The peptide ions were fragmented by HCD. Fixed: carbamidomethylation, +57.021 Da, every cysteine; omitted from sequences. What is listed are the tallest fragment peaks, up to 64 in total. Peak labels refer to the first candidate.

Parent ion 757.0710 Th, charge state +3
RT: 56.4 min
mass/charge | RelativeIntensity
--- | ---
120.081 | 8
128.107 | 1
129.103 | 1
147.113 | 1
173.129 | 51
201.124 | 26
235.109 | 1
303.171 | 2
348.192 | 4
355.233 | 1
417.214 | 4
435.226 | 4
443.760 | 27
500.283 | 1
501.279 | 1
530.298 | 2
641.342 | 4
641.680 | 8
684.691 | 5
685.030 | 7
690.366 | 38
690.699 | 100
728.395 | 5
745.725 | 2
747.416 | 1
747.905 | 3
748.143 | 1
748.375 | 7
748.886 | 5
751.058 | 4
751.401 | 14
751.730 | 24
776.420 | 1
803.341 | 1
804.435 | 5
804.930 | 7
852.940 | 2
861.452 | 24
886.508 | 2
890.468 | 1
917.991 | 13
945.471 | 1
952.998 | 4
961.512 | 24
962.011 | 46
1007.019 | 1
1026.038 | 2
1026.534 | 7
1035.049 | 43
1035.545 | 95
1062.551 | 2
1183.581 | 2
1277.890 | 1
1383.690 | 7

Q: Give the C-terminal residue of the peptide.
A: Residue: lysine (K).

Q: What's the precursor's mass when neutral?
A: In daltons, 2268.191, from (m/z − 1.00728) × 3.

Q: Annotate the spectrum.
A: immonium F 120.081; y_1-H2O 129.103; y_1 147.113; a_2 173.129; b_2 201.124; internal FS 235.109; b_3 348.192; b_4-H2O 417.214; b_4 435.226; y_7(2+) 443.760; y_8(2+) 501.279; b_5-H2O 530.298; y_16(3+) 641.342; y_16(3+) 13C 641.680; y_17(3+) 690.366; y_12(2+) 747.416; b_13(2+) 748.886; precursor-H2O(3+) 751.058; precursor-NH3(3+) 751.401; precursor-NH3(3+) 13C 751.730; y_13(2+) 804.435; y_13(2+) 13C 804.930; y_14-NH3(2+) 852.940; y_14(2+) 861.452; y_7 886.508; y_15(2+) 917.991; y_16-NH3(2+) 952.998; y_16(2+) 961.512; y_16(2+) 13C 962.011; y_17-H2O(2+) 1026.038; b_9 1026.534; y_17(2+) 1035.049; y_17(2+) 13C 1035.545; b_12 1383.690

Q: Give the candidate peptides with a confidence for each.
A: SIFSLNNLHELDLRENNLK (confident, 99%)